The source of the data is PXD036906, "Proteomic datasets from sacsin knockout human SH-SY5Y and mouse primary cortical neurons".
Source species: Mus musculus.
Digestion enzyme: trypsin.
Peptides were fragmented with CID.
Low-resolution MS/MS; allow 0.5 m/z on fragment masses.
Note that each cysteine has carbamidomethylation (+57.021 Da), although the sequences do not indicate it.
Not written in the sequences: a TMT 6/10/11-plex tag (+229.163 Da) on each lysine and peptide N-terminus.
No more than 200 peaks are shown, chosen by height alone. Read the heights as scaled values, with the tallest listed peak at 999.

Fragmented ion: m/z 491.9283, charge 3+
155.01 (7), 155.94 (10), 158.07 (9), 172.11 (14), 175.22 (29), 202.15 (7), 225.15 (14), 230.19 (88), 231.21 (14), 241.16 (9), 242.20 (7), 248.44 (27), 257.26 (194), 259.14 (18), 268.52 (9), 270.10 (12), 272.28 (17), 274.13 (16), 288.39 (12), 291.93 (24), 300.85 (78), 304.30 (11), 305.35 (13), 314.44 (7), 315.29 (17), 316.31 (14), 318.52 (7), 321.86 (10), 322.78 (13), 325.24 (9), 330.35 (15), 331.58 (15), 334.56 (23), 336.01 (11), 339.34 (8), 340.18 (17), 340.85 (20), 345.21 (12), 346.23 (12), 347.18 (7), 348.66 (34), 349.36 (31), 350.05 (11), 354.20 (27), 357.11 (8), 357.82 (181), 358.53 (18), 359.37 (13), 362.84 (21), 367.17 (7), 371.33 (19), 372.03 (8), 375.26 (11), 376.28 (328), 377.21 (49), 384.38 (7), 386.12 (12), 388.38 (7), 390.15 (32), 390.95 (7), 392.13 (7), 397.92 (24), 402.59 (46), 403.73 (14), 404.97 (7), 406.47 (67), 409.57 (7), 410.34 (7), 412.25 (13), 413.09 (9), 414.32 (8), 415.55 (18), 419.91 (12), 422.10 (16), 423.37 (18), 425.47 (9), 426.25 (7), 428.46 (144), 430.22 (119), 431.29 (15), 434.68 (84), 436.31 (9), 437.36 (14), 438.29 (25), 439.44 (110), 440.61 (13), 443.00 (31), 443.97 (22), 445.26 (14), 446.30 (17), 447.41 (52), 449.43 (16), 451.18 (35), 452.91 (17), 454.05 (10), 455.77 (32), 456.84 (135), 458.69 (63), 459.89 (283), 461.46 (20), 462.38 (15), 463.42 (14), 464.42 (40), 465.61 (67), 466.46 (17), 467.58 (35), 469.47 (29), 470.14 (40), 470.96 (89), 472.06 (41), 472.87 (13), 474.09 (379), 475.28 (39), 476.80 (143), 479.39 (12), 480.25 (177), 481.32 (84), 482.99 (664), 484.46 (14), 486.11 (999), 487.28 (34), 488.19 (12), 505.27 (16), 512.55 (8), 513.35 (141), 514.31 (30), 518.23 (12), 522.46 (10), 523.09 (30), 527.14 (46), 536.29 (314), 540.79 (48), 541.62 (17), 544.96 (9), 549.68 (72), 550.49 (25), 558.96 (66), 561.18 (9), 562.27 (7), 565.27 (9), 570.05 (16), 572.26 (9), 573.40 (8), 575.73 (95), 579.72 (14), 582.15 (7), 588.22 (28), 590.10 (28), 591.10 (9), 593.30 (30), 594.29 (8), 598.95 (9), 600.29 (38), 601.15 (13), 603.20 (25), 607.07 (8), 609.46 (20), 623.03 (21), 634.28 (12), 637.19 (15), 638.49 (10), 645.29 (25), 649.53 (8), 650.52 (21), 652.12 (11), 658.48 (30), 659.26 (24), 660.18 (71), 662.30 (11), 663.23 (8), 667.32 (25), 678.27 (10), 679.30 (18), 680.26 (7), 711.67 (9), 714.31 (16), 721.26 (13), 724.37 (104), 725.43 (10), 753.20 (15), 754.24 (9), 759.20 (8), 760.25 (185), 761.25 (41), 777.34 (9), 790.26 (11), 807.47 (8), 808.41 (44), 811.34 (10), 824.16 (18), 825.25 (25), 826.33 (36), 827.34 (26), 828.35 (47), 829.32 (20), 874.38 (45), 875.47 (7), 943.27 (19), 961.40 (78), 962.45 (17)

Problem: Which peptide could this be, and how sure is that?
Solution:
  AEGTGDNSHK - confident

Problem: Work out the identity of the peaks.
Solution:
* 257.26 = y2++
* 357.82 = y4++
* 376.28 = y1
* 377.21 = y1 isotope
* 430.22 = b2
* 431.29 = b2 isotope
* 434.68 = y6-H2O++
* 486.11 = parent-H2O+++
* 513.35 = y2
* 514.31 = y2 isotope
* 549.68 = b9++
* 588.22 = b4
* 600.29 = y3
* 601.15 = y3 isotope
* 645.29 = b5
* 760.25 = b6
* 761.25 = b6 isotope
* 874.38 = b7
* 875.47 = b7 isotope
* 961.40 = b8
* 962.45 = b8 isotope